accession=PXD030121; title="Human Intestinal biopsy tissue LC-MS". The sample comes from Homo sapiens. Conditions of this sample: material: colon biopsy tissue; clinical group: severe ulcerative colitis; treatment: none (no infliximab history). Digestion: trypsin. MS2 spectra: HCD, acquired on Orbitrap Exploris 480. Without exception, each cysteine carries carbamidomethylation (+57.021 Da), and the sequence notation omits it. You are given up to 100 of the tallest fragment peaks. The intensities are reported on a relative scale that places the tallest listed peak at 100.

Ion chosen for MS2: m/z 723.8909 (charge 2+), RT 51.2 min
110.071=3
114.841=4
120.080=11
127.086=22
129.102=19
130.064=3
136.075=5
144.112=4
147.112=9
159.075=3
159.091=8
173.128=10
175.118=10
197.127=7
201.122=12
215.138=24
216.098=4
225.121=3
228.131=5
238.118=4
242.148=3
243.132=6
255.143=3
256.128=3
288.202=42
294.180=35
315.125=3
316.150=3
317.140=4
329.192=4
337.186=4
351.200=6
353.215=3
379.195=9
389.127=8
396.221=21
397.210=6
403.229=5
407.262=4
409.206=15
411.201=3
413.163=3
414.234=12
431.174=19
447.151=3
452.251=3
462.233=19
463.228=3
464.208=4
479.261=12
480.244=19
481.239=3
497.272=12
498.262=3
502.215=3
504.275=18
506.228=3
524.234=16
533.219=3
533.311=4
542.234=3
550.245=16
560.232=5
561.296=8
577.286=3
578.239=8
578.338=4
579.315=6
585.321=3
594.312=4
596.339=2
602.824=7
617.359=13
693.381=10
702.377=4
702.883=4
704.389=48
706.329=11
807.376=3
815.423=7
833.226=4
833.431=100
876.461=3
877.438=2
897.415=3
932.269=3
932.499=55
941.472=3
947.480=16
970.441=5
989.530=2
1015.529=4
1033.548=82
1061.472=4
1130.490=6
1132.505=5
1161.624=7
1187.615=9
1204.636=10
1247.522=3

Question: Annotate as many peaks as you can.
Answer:
y1+ +R: 175.12
y2+ +I: 288.20
y3+ +D: 403.23
y4+ +T: 504.28
y5+ +I: 617.36
y6+ +S: 704.39
y7+ +E: 833.43
y8+ +V: 932.50
y9+ +T: 1033.55
y10+ +K(carb): 1204.64
y10++: 602.82
b2+ +EI: 243.13
b3+ +K(carb): 414.23
y7-H2O+: 815.42
y9-H2O+: 1015.53
y10-NH3+: 1187.62
y10-NH3++: 594.31
b2-H2O+: 225.12
b3-H2O+: 396.22
b3-NH3+: 397.21
b4-H2O+: 497.27
b5-H2O+: 596.34
a2+: 215.14
internal TV-CO: 173.13
internal TV: 201.12
internal VES: 316.15

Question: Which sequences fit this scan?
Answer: EIK(carb)TVESITDIR - 0.90

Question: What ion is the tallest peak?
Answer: What appears at m/z 833.431 is y7+, namely the last 7 residues (ESITDIR), charge 1+.